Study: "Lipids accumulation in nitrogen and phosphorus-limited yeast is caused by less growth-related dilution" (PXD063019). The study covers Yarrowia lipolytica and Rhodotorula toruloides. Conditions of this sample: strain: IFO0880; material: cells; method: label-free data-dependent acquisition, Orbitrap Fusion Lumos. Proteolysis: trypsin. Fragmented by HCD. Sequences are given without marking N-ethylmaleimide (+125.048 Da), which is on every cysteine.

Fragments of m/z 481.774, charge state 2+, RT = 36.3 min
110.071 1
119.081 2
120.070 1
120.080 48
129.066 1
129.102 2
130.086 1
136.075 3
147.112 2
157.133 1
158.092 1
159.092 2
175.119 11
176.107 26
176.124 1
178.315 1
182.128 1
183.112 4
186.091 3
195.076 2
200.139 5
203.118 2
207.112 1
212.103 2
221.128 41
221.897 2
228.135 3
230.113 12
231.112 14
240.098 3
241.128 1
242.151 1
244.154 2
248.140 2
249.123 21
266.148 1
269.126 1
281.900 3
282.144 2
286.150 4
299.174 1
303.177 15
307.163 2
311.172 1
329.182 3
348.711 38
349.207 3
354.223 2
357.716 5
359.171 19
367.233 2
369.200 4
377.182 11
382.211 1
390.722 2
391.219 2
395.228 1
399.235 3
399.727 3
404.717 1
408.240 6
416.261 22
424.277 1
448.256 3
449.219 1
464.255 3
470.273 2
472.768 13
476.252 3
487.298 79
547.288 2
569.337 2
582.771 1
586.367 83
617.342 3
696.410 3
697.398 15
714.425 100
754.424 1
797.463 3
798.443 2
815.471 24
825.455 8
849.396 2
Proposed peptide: FTQVALQR (99%)
Molecular formula: C43H71N13O12 | Observed mass: 961.533 Da
Peaks accounted for:
120.080,immonium F
158.092,y1-NH3
175.119,y1
176.124,y1+i
200.139,internal QV-CO
212.103,internal TQ-H2O
221.128,a2
228.135,internal QV
230.113,internal TQ
231.112,b2-H2O
242.151,internal LQ
244.154,y4²⁺
249.123,b2
286.150,y2-NH3
303.177,y2
311.172,internal TQV-H2O
329.182,internal TQV
349.207,y6-NH3²⁺
357.716,y6²⁺
359.171,b3-H2O
377.182,b3
399.235,y3-NH3
399.727,y7-NH3²⁺
408.240,y7²⁺
416.261,y3
448.256,a4
470.273,y4-NH3
472.768,prec-H2O²⁺
476.252,b4
487.298,y4
547.288,b5
569.337,y5-NH3
586.367,y5
697.398,y6-NH3
714.425,y6
797.463,y7-H2O
798.443,y7-NH3
815.471,y7